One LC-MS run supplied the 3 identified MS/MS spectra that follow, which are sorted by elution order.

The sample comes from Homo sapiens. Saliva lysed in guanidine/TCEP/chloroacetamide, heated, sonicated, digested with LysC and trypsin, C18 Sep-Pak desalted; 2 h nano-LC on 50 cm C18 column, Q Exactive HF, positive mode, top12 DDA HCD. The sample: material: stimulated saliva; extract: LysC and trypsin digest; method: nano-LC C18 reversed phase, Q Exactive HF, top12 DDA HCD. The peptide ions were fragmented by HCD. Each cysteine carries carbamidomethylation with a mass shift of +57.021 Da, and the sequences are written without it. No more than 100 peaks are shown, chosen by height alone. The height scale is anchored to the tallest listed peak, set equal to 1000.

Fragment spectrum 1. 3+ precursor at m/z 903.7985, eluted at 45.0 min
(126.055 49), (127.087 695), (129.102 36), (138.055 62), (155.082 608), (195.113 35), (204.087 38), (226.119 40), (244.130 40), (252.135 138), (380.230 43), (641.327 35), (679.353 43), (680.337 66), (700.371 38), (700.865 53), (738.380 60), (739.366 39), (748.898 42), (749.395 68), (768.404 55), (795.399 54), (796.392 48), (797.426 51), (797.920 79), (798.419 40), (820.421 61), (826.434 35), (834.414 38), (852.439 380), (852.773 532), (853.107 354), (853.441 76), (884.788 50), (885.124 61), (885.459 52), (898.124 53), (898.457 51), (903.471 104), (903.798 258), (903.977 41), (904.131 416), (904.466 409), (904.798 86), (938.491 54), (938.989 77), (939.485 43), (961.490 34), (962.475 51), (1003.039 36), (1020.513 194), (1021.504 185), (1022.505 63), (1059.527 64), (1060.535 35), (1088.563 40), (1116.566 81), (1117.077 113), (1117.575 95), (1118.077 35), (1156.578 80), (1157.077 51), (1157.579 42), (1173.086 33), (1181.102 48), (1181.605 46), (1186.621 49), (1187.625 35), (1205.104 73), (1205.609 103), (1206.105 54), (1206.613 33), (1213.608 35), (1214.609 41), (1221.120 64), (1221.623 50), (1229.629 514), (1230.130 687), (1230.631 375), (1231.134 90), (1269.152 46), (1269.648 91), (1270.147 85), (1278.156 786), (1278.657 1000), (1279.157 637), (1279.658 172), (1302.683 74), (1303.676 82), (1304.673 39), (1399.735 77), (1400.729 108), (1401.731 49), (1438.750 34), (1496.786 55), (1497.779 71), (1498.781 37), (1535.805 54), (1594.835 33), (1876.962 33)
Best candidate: GPPPQGGNKPQ(deam)GPPPPGKPQGPPPQGDK
Certainty: 90%
Competing matches: GPPPQGGN(deam)KPQGPPPPGKPQGPPPQGDK 10%
Fragment assignments under the best match:
641.327,y6
738.380,y7
795.399,y8
1020.513,y10
1302.683,y13
1399.735,y14
700.371,y14++
1496.786,y15
748.898,y15++
797.426,y16++
1876.962,y19
938.989,y19++
1003.039,y20++
1088.563,y22++
1181.102,y24++
1229.629,y25++
1278.156,y26++
852.439,y26+++
884.788,y27+++
155.082,b2
252.135,b3
1059.527,b11
1213.608,b13
129.102,y1-H2O
244.130,y2-H2O
1221.120,y25-NH3++
1269.152,y26-H2O++
1269.648,y26-NH3++
127.087,a2
898.124,precursor-NH3+++
903.798,precursor+++
195.113,int(PP)
226.119,int(PQ)
380.230,int(PPGK)
749.395,y15++ M+1
852.773,y26+++ M+1
853.107,y26+++ M+2
853.441,y26+++ M+3
885.124,y27+++ M+1
885.459,y27+++ M+2
898.457,precursor-NH3+++ M+1
904.131,precursor+++ M+1
904.466,precursor+++ M+2
904.798,precursor+++ M+3
939.485,y19++ M+1
1060.535,b11 M+1
1181.605,y24++ M+1
1214.609,b13 M+1
1221.623,y25-NH3++ M+1
1230.130,y25++ M+1
1230.631,y25++ M+2
1231.134,y25++ M+3
1270.147,y26-NH3++ M+1
1278.657,y26++ M+1
1279.157,y26++ M+2
1279.658,y26++ M+3
1303.676,y13 M+1
1304.673,y13 M+2
1400.729,y14 M+1
1401.731,y14 M+2
1497.779,y15 M+1
1498.781,y15 M+2

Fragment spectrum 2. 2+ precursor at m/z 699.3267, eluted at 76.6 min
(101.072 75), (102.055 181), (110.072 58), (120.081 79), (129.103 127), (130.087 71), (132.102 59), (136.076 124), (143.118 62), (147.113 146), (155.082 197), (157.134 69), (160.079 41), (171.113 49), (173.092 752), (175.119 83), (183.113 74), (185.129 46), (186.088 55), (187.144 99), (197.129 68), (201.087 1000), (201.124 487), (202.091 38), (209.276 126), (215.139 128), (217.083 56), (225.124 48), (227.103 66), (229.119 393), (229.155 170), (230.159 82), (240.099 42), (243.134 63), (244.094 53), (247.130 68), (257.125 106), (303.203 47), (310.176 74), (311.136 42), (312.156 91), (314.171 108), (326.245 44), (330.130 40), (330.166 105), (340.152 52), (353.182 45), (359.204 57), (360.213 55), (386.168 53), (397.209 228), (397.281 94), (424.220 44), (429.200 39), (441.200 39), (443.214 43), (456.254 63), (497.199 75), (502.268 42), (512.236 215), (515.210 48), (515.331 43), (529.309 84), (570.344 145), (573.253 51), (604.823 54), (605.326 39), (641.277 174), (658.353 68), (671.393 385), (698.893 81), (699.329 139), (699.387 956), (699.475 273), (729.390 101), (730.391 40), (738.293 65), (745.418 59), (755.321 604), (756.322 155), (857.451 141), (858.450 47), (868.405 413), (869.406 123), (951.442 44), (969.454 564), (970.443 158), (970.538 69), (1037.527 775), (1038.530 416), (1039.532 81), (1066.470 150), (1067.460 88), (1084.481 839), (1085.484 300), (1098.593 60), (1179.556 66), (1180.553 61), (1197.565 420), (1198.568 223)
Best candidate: AELDTLNEDSYK
Certainty: 99%
Competing matches: none close
Fragment assignments:
147.113,y1
310.176,y2
397.209,y3
512.236,y4
641.277,y5
755.321,y6
868.405,y7
969.454,y8
1084.481,y9
1197.565,y10
201.087,b2
314.171,b3
429.200,b4
129.103,y1-H2O
130.087,y1-NH3
738.293,y6-NH3
951.442,y8-H2O
1066.470,y9-H2O
1067.460,y9-NH3
1179.556,y10-H2O
173.092,a2
699.329,precursor++
187.144,int(TL-CO)
197.129,int(TL-H2O)
201.124,int(LD-CO)
215.139,int(TL)
217.083,int(DT)
225.124,int(EL-H2O)
229.119,int(LD)
243.134,int(EL)
244.094,int(NE)
312.156,int(LDT-H2O)
330.166,int(LDT)
102.055,imm(E)
136.076,imm(Y)
202.091,b2 M+1
756.322,y6 M+1
869.406,y7 M+1
1085.484,y9 M+1
1180.553,y10-H2O M+1
1198.568,y10 M+1

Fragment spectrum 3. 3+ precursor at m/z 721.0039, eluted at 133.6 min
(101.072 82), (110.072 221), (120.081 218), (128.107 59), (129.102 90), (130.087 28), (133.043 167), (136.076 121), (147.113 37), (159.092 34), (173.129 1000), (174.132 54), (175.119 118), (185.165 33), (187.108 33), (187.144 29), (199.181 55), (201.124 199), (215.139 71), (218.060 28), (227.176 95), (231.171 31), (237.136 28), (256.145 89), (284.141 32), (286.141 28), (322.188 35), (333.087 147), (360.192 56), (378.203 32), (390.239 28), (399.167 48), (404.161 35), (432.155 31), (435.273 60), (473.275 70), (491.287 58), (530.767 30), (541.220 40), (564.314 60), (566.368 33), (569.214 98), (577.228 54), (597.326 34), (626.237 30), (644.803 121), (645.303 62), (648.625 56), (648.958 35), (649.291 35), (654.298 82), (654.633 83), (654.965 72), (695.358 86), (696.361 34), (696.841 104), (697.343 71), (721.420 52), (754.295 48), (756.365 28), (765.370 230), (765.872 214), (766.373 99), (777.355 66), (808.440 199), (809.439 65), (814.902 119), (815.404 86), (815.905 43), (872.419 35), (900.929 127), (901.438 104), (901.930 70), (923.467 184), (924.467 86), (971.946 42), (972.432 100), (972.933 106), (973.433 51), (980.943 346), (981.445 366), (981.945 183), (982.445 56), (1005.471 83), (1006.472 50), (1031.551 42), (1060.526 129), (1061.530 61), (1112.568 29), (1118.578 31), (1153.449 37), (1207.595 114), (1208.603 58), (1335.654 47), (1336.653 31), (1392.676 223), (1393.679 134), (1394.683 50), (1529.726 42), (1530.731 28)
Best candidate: TVCGDVHGQFHDLMELFR
Certainty: 99%
Competing matches: none close
Fragment assignments:
175.119,y1
322.188,y2
435.273,y3
564.314,y4
695.358,y5
808.440,y6
923.467,y7
1060.526,y8
530.767,y8++
1207.595,y9
1335.654,y10
1392.676,y11
696.841,y11++
1529.726,y12
765.370,y12++
814.902,y13++
872.419,y14++
900.929,y15++
980.943,y16++
654.298,y16+++
201.124,b2
756.365,y12-H2O++
971.946,y16-H2O++
972.432,y16-NH3++
173.129,a2
218.060,int(CG)
237.136,int(VH)
333.087,int(CGD)
432.155,int(VCGD)
101.072,imm(Q)
110.072,imm(H)
120.081,imm(F)
133.043,imm(C(cam))
174.132,a2 M+1
654.633,y16+++ M+1
654.965,y16+++ M+2
696.361,y5 M+1
697.343,y11++ M+1
765.872,y12++ M+1
766.373,y12++ M+2
809.439,y6 M+1
815.404,y13++ M+1
815.905,y13++ M+2
901.438,y15++ M+1
924.467,y7 M+1
972.933,y16-NH3++ M+1
973.433,y16-NH3++ M+2
981.445,y16++ M+1
981.945,y16++ M+2
982.445,y16++ M+3
1061.530,y8 M+1
1208.603,y9 M+1
1336.653,y10 M+1
1393.679,y11 M+1
1394.683,y11 M+2
1530.731,y12 M+1